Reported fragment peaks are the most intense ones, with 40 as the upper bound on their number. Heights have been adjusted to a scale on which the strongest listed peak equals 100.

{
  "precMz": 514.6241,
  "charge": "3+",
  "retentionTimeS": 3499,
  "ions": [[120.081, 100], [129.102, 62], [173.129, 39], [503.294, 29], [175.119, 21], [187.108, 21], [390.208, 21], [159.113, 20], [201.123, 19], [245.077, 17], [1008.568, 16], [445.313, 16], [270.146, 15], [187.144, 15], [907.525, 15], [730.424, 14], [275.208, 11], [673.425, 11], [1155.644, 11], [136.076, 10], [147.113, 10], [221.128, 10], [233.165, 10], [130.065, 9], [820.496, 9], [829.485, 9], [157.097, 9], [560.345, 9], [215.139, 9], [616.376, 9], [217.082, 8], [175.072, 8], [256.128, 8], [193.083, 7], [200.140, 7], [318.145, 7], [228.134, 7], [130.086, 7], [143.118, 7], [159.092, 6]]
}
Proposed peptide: VSSIFTSFLDGLKK
Certainty: very strong, 99%
Other contenders: none in contention
Mods: none; Chemical formula: C72H116N16O21; Share of listed intensity explained: 61%; Observed mass: 1540.850 Da; Specificity: one end was not made by the enzyme; Order taken from the database: V1-S2, S3-I4, G11-L12
Marked peaks: immonium F 120.081, y1-H2O 129.102, int. SI-CO 173.129, b2 187.108, a2 159.113, int. SI 201.123, y9 1008.568, y4 445.313, y8 907.525, y2 275.208, y6 673.425, y10 1155.644, y1 147.113, y7 820.496, y5 560.345, int. SS 175.072, b3-H2O 256.128, y1-NH3 130.086

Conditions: Material from Mus musculus was analysed. Experimental condition: material: kidney mitochondrial membranes; genotype: wild type; health: healthy; time: age 4-5 weeks. Digestion was done with trypsin. Spectra were recorded on Q Exactive HF using HCD fragmentation.